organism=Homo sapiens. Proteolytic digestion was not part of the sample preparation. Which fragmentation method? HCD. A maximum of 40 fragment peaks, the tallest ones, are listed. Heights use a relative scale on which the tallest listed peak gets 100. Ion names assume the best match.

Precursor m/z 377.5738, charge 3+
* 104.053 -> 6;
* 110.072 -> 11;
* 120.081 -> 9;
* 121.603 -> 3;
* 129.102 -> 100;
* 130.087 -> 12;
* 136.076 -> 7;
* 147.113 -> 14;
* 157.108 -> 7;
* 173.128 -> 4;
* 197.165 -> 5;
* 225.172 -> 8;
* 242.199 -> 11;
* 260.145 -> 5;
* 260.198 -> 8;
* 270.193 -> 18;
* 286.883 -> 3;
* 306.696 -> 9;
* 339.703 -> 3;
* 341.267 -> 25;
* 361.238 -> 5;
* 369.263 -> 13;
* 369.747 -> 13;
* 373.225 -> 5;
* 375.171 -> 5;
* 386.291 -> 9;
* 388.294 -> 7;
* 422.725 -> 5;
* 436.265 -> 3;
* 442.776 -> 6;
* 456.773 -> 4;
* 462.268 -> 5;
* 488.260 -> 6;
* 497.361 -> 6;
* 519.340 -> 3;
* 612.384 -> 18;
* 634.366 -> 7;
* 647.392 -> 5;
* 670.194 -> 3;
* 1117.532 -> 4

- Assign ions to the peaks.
  147.113 y1; 260.198 y2; 388.294 y3; 519.340 y4; 634.366 y5; 270.193 b2; 369.263 b3; 497.361 b4; 612.384 b5; 306.696 b5²⁺; 436.265 b7²⁺; 129.102 y1-H2O; 130.087 y1-NH3; 373.225 y6-NH3²⁺; 242.199 a2; 341.267 a3; 260.145 internal MK; 375.171 internal KDM; 488.260 internal DMKI; 104.053 immonium M

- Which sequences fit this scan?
  1. RLVKDMKIK, probability 0.99

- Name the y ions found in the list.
  y1, y2, y3, y4 and y5.

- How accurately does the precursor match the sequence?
  Calc. m/z 377.5741, error -0.9 ppm.

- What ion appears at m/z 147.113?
  For m/z 147.113, the assignment is y1: the last residue (K), charge 1+.